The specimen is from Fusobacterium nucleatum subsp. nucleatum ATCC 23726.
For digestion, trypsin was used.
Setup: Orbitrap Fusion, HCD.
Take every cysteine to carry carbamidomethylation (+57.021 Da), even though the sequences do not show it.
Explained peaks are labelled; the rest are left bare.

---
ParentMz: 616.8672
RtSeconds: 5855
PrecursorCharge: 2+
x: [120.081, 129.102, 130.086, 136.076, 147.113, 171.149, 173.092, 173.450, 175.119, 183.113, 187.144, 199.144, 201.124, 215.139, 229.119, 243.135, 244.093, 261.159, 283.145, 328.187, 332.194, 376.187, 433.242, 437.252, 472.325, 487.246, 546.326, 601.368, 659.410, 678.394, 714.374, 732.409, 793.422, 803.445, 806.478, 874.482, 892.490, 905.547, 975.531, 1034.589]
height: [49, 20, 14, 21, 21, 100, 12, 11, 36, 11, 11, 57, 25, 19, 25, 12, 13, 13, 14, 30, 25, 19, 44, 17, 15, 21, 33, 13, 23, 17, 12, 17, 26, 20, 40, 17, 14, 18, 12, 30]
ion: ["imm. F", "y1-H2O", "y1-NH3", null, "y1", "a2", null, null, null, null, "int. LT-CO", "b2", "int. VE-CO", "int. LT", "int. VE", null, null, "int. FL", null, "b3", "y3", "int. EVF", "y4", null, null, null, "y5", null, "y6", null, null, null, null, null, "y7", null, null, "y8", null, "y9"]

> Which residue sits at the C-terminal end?
It is lysine (K).

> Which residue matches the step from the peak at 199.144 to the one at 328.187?
The gap comes to 129.043. The residue that fits is glutamate (E), residue mass 129.043.

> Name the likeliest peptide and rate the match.
VVEVFLLTGQK (confident)
Likely also present: RAVCLNSATAAMELALR (3+, m/z 616.33): 175.119 (y1), 472.325 (y4), 487.246 (b4), 601.368 (y5), 714.374 (b6), 732.409 (y6), 803.445 (y7), 874.482 (y8), 975.531 (y9)